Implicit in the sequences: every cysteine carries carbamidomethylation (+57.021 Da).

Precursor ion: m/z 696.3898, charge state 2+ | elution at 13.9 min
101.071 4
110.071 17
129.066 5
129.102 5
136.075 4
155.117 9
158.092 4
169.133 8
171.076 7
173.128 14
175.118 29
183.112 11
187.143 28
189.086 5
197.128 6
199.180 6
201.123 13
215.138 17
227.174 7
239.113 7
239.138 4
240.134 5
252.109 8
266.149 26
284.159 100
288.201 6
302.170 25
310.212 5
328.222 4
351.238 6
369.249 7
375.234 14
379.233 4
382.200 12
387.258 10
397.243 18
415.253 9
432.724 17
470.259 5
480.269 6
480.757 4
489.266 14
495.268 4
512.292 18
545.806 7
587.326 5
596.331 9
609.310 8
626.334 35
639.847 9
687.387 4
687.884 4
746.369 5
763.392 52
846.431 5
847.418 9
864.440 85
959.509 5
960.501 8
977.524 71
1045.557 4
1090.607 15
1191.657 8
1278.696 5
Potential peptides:
1. LSTILTHNHSLR (very strong, 99%)
Modified residues: none | Calculated monoisotopic mass: 1390.7681 Da | Precursor error: -2.2 ppm | Share of listed intensity explained: 89% | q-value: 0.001 | Species: Mus musculus | Neutral mass: 1390.765 Da
Ions assigned:
m/z 175.118: y1
m/z 288.201: y2
m/z 375.234: y3
m/z 512.292: y4
m/z 626.334: y5
m/z 763.392: y6
m/z 382.200: y6^2
m/z 864.440: y7
m/z 432.724: y7^2
m/z 977.524: y8
m/z 489.266: y8^2
m/z 1090.607: y9
m/z 545.806: y9^2
m/z 1191.657: y10
m/z 596.331: y10^2
m/z 1278.696: y11
m/z 639.847: y11^2
m/z 201.123: b2
m/z 302.170: b3
m/z 415.253: b4
m/z 158.092: y1-NH3
m/z 495.268: y4-NH3
m/z 609.310: y5-NH3
m/z 746.369: y6-NH3
m/z 846.431: y7-H2O
m/z 847.418: y7-NH3
m/z 959.509: y8-H2O
m/z 960.501: y8-NH3
m/z 480.757: y8-NH3^2
m/z 587.326: y10-H2O^2
m/z 183.112: b2-H2O
m/z 284.159: b3-H2O
m/z 397.243: b4-H2O
m/z 173.128: a2
m/z 387.258: a4
m/z 687.387: prec-H2O^2
m/z 171.076: internal ST-H2O
m/z 187.143: internal TI-CO
m/z 189.086: internal ST
m/z 197.128: internal TI-H2O
m/z 199.180: internal IL-CO
m/z 215.138: internal TI
m/z 227.174: internal IL
m/z 239.113: internal TH
m/z 252.109: internal HN
m/z 310.212: internal TIL-H2O
m/z 328.222: internal TIL
m/z 110.071: imm. H
m/z 687.884: prec-H2O^2 M+1

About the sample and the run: Organism: Mus musculus. Enzymatic digestion was performed using trypsin. Instrument and fragmentation method: Q Exactive HF, HCD.